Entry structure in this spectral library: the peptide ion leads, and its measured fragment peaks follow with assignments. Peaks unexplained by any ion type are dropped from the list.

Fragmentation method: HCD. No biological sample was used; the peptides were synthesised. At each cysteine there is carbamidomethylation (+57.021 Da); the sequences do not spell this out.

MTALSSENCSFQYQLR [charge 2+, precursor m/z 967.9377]
  175.119 | 20% "y1"
  215.084 | 25% "b2-H2O"
  286.121 | 86% "b3-H2O"
  288.203 | 22% "y2"
  304.131 | 52% "b3"
  416.261 | 32% "y3"
  579.325 | 42% "y4"
  707.377 | 51% "y5"
  854.455 | 30% "y6"
  941.480 | 45% "y7"
  1101.506 | 27% "y8"
  1215.550 | 53% "y9"
  1344.593 | 43% "y10"
  1431.643 | 54% "y11"
  1518.665 | 100% "y12"
Confidence: 99%

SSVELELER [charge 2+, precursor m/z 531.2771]
  112.087 | 1% "imm. R-NH3"
  147.076 | 21% "a2"
  157.061 | 5% "b2-H2O"
  158.092 | 3% "y1-NH3"
  159.113 | 13% "SV-CO internal"
  169.097 | 1% "SV-H2O internal"
  175.071 | 22% "b2"
  175.119 | 26% "y1"
  187.108 | 5% "SV internal"
  201.123 | 15% "VE-CO internal"
  211.108 | 1% "VE-H2O internal"
  215.139 | 6% "EL-CO internal"
  225.123 | 4% "EL-H2O internal"
  229.118 | 18% "VE internal"
  243.134 | 11% "EL internal"
  246.147 | 1% "a3"
  256.129 | 31% "b3-H2O"
  274.139 | 6% "b3"
  287.135 | 6% "y2-NH3"
  298.139 | 1% "SVE-H2O internal"
  304.161 | 8% "y2"
  316.150 | 3% "SVE internal"
  342.201 | 2% "VEL internal"
  354.166 | 4% "ELE-H2O internal"
  356.219 | 2% "LEL internal"
  372.176 | 6% "ELE internal"
  375.184 | 2% "a4"
  385.171 | 3% "b4-H2O"
  400.220 | 6% "y3-NH3"
  403.182 | 4% "b4"
  417.246 | 26% "y3"
  471.245 | 2% "VELE internal"
  485.261 | 2% "ELEL internal"
  528.279 | 6% "y4-H2O"
  529.265 | 3% "y4-NH3"
  546.288 | 40% "y4"
  642.346 | 2% "y5-NH3"
  659.372 | 84% "y5"
  770.403 | 20% "y6-H2O"
  788.415 | 100% "y6"
  887.483 | 30% "y7"
  956.509 | 1% "y8-H2O"
  974.519 | 3% "y8"
Confidence: 99%

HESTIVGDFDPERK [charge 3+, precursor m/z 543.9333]
  110.071 | 20% "imm. H"
  120.081 | 30% "imm. F"
  129.102 | 19% "y1-H2O"
  147.113 | 11% "y1"
  189.087 | 6% "ST internal"
  215.139 | 11% "TI internal"
  227.102 | 5% "PE internal"
  235.108 | 6% "DF-CO internal"
  239.114 | 5% "a2"
  249.098 | 5% "b2-H2O"
  263.102 | 13% "DF internal"
  265.158 | 84% "y4(2+)"
  267.109 | 22% "b2"
  272.124 | 10% "VGD internal"
  303.213 | 13% "y2"
  322.672 | 11% "y5(2+)"
  334.173 | 13% "b6(2+)"
  396.206 | 42% "y6(2+)"
  435.150 | 11% "GDFD internal"
  437.177 | 6% "b4-H2O"
  453.719 | 14% "y7(2+)"
  455.188 | 19% "b4"
  482.230 | 30% "y8(2+)"
  529.309 | 100% "y4"
  531.765 | 28% "y9(2+)"
  537.929 | 20% "p-H2O(3+)"
  540.280 | 9% "a5"
  550.262 | 25% "b5-H2O"
  568.272 | 90% "b5"
  638.827 | 6% "y11(2+)"
  644.336 | 38% "y5"
  649.327 | 5% "b6-H2O"
  667.340 | 35% "b6"
  682.346 | 31% "y12(2+)"
  724.360 | 10% "b7"
  742.340 | 6% "b13(2+)"
  742.844 | 7% "b13(2+) iso1"
  746.867 | 25% "y13(2+)"
  791.404 | 17% "y6"
  839.389 | 47% "b8"
  906.429 | 8% "y7"
  963.453 | 43% "y8"
  986.452 | 5% "b9"
  1062.524 | 8% "y9"
  1101.486 | 26% "b10"
Confidence: 99%

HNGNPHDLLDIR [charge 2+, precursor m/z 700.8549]
  110.071 | 29% "imm. H"
  175.119 | 8% "y1"
  224.114 | 2% "a2"
  229.118 | 1% "DL internal"
  235.082 | 5% "b2-NH3"
  235.118 | 2% "PH internal"
  252.109 | 28% "b2"
  271.175 | 3% "y2-NH3"
  286.113 | 2% "NGN internal"
  288.203 | 100% "y2"
  291.121 | 3% "b3-H2O"
  309.130 | 4% "b3"
  350.145 | 2% "PHD internal"
  378.151 | 3% "b7-NH3(2+)"
  395.177 | 4% "a4"
  403.230 | 3% "y3"
  406.144 | 5% "b4-NH3"
  423.173 | 21% "b4"
  441.245 | 2% "y7(2+)"
  457.230 | 2% "DLLD internal"
  489.772 | 6% "y8(2+)"
  503.198 | 2% "b5-NH3"
  516.317 | 2% "y4"
  520.229 | 2% "b5"
  557.256 | 3% "b10(2+)"
  575.304 | 1% "y10(2+)"
  623.813 | 4% "y11-NH3(2+)"
  629.397 | 14% "y5"
  632.324 | 10% "y11(2+)"
  640.257 | 1% "b6-NH3"
  657.286 | 3% "b6"
  691.341 | 7% "PHDLLD internal"
  691.851 | 6% "p-H2O(2+)"
  692.343 | 23% "p-NH3(2+)"
  744.426 | 7% "y6"
  755.285 | 2% "b7-NH3"
  772.313 | 8% "b7"
  881.486 | 5% "y7"
  978.536 | 38% "y8"
  998.482 | 2% "b9"
  1075.550 | 1% "y9-NH3"
  1092.584 | 5% "y9"
  1095.493 | 2% "b10-H2O"
  1096.482 | 8% "b10-NH3"
  1113.505 | 28% "b10"
  1149.601 | 25% "y10"
  1263.641 | 12% "y11"
Confidence: 99%

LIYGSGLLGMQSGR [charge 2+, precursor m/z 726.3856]
  136.075 | 17% "imm. Y"
  175.119 | 4% "y1"
  199.180 | 70% "a2"
  221.091 | 4% "YG internal"
  227.175 | 46% "b2"
  232.140 | 5% "y2"
  249.159 | 3% "IY-CO internal"
  258.143 | 2% "SGL internal"
  277.152 | 3% "IY internal"
  308.124 | 5% "YGS internal"
  315.165 | 4% "GSGL internal"
  319.171 | 10% "y3"
  334.175 | 3% "IYG internal"
  371.228 | 3% "SGLL internal"
  390.238 | 4% "b3"
  421.207 | 3% "IYGS internal"
  503.259 | 3% "y10(2+)"
  522.767 | 2% "y11-H2O(2+)"
  534.287 | 2% "b5"
  563.318 | 8% "a6"
  573.303 | 9% "b6-H2O"
  578.267 | 14% "y5"
  591.316 | 12% "b6"
  604.297 | 17% "y12-H2O(2+)"
  613.302 | 43% "y12(2+)"
  635.291 | 84% "y6"
  669.843 | 3% "y13(2+)"
  676.405 | 7% "a7"
  686.382 | 5% "b7-H2O"
  704.395 | 11% "b7"
  748.375 | 63% "y7"
  817.484 | 4% "b8"
  861.459 | 13% "y8"
  901.447 | 2% "y9-NH3"
  918.480 | 33% "y9"
  1005.514 | 27% "y10"
  1044.528 | 2% "y11-H2O"
  1062.532 | 61% "y11"
  1225.596 | 100% "y12"
Confidence: 99%

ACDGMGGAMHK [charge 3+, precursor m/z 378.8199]
  104.053 | 62% "imm. M"
  110.071 | 100% "imm. H"
  129.102 | 21% "y1-H2O"
  130.085 | 23% "y1-NH3"
  133.043 | 25% "imm. C(cam)"
  147.112 | 25% "y1"
  173.056 | 7% "DG internal"
  204.079 | 20% "a2"
  232.074 | 18% "b2"
  243.629 | 10% "y4(2+)"
  266.160 | 50% "y2-H2O"
  269.106 | 32% "MH internal"
  272.138 | 11% "y5(2+)"
  276.063 | 22% "CD internal"
  284.171 | 63% "y2"
  300.650 | 8% "y6(2+)"
  333.085 | 46% "CDG internal"
  404.124 | 16% "b4"
  415.212 | 22% "y3"
  486.254 | 11% "y4"
  543.272 | 18% "y5"
  600.290 | 93% "y6"
  731.337 | 9% "y7"
  788.349 | 14% "y8"
Confidence: 99%